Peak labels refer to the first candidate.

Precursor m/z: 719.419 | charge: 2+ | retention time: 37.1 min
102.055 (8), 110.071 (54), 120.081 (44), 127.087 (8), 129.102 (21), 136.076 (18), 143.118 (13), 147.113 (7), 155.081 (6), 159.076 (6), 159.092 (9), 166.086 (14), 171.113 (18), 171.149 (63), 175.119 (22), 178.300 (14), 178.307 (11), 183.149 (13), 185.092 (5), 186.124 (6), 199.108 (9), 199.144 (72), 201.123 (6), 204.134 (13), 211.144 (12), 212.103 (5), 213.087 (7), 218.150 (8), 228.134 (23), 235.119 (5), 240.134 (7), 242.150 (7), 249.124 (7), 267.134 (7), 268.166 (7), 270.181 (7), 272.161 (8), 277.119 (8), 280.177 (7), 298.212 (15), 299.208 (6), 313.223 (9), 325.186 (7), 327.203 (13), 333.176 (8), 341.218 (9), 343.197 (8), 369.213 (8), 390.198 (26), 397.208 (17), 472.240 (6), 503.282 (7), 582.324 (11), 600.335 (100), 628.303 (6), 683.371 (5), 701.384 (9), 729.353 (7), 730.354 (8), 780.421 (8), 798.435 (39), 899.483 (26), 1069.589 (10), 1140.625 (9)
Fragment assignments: y1 +K (147.113), y2 +G (204.134), y3 +E (333.176), y4 +G (390.198), y5 +L (503.282), y6 +P (600.335), y7 +T (701.384), y8 +P (798.435), y9 +T (899.483), y11 +GI (1069.589), y12 +A (1140.625), b2 +VV (199.144), b3 +V (298.212), y1-H2O (129.102), y2-H2O (186.124), y6-H2O (582.324), y7-H2O (683.371), y8-H2O (780.421), a2 (171.149), int(VA-CO) (143.118), int(VA) (171.113), int(PL-CO) (183.149), int(TP) (199.108), int(PL) (211.144), int(VAG) (228.134), int(AGI) (242.150), int(PLG) (268.166), int(VVA) (270.181), int(GIT) (272.161), int(VVAG) (327.203), int(VAGI) (341.218), int(AGIT) (343.197), int(GITP) (369.213), int(TPTP) (397.208), immonium E (102.055)
ID: VVVAGITPTPLGEGK (confident)
Modifications: none; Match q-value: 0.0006; Taxon: Scylla paramamosain; Observed mass: 1436.823 Da; Order not shown by the fragments: G5-I6

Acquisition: The origin of the sample is Scylla paramamosain. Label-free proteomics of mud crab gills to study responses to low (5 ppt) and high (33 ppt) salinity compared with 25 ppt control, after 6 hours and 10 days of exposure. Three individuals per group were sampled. Proteolysis was carried out with trypsin. The peptide ions were fragmented by HCD; the mass spectrometer was Orbitrap Fusion Lumos.